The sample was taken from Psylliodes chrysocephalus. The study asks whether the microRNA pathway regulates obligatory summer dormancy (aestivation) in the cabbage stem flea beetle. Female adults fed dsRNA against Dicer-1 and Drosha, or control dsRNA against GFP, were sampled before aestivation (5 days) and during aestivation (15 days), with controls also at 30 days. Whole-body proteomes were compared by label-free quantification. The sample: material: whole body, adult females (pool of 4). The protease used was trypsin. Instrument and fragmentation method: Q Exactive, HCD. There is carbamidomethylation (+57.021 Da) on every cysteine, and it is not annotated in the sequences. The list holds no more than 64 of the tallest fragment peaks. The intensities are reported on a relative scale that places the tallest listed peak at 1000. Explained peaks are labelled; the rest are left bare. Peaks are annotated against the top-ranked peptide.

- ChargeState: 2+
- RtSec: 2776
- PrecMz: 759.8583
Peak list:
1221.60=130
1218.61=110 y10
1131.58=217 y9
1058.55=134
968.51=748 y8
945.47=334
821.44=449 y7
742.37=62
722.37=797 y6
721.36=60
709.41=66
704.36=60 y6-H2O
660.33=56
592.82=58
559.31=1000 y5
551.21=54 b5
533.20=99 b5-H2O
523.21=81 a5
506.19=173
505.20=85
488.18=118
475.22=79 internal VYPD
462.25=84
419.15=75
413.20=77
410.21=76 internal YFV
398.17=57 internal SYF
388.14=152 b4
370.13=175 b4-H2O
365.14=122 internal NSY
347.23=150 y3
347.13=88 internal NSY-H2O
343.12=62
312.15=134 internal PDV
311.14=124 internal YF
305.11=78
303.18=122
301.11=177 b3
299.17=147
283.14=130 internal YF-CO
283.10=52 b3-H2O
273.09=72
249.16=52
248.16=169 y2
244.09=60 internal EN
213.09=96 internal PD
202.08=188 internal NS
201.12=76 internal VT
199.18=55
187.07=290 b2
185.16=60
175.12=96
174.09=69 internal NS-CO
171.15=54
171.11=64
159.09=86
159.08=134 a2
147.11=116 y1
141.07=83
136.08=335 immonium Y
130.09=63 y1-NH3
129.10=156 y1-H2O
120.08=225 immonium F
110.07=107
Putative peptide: GENSYFVYPDVTK (0.99)
Modified residues: none; Elemental formula: C70H99N15O23; Matched intensity: 73%; Protein's organism: Psylliodes chrysocephalus; Neutral mass: 1517.702 Da; Specificity: one end was not made by the enzyme